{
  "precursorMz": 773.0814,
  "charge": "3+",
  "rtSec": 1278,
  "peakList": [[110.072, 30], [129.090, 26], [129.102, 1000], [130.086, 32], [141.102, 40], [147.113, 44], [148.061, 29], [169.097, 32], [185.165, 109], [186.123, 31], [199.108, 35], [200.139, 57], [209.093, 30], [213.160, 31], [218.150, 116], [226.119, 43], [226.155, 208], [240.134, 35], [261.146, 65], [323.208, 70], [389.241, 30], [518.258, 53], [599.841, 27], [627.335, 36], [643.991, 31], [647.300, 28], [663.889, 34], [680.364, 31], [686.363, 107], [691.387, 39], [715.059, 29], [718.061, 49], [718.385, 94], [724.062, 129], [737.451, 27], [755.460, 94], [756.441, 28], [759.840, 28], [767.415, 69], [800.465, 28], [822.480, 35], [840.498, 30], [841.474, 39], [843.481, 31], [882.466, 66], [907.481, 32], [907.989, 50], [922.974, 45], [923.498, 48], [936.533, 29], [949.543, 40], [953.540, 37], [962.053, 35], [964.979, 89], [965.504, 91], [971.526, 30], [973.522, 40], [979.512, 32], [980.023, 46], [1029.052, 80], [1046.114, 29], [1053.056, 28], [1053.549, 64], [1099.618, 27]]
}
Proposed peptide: LVSKEREEKVKETQEDKLE
Chance of being right: 90%
Not ruled out: nothing close
PTMs: none
Bonds covered: 9 of 18
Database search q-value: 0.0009
Source protein: Band 4.1-like protein 2 (EPB41L2, O43491)
Residues: 168-186
Protein's organism: Homo sapiens
Measured neutral mass: 2316.222 Da
Fragment matches:
mz,ion
148.061,y1
185.165,a2
213.160,b2
261.146,y2
389.241,y3
599.841,b10^2
663.889,b11^2
767.415,precursor-NH3^3
907.481,b15^2
907.989,b15^2 isotope
971.526,b8
1029.052,b17^2
1053.056,y17^2
1053.549,y17^2 isotope
1099.618,b9

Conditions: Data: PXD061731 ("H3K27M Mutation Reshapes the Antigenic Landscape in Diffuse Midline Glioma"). The sample is from Homo sapiens. Experimental condition: strain: BT245; material: cells; genotype: H3K27M knockout (mutant H3F3A allele disrupted); health: diffuse midline glioma, H3K27-altered; treatment: untreated; medium: tumour stem medium; extract: HLA class I immunoprecipitation (W6/32). No protease step here; the peptides were measured undigested. Instrument used: Orbitrap Exploris 480. Fragmentation used: HCD.